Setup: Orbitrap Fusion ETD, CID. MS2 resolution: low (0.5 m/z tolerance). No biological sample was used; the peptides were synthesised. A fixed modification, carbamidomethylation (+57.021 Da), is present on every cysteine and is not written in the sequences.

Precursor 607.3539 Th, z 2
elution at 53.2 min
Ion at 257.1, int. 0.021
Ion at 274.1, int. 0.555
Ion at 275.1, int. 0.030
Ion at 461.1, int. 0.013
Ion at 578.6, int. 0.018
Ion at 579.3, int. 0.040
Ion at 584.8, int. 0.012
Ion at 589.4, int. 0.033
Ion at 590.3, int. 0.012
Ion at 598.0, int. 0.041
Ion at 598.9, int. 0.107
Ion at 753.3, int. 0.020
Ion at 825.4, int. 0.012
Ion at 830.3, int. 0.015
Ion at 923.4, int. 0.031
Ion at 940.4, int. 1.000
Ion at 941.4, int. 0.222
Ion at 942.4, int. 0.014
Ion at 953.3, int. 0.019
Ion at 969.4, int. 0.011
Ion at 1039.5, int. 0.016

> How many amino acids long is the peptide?
Length: 10 residues.

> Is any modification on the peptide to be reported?
No, none.

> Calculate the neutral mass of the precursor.
M = (m/z − 1.00728) × 2 = 1212.693 Da.

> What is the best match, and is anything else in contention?
NIRQLSLDVR (confidence 0.99)

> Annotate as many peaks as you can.
257.1 -> y2-NH3 | 274.1 -> y2 | 589.4 -> y5 | 590.3 -> y5 isotope | 825.4 -> b7 | 923.4 -> b8-NH3 | 940.4 -> b8 | 941.4 -> b8 isotope | 1039.5 -> b9

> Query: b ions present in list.
b7, b8 and b9.

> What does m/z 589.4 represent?
The identity of the m/z 589.4 peak is y5: the last 5 residues (SLDVR), charge 1+.

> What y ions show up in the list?
y2 and y5.

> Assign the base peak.
Assignment for m/z 940.4: b8, i.e. the first 8 residues (NIRQLSLD), charge 1+.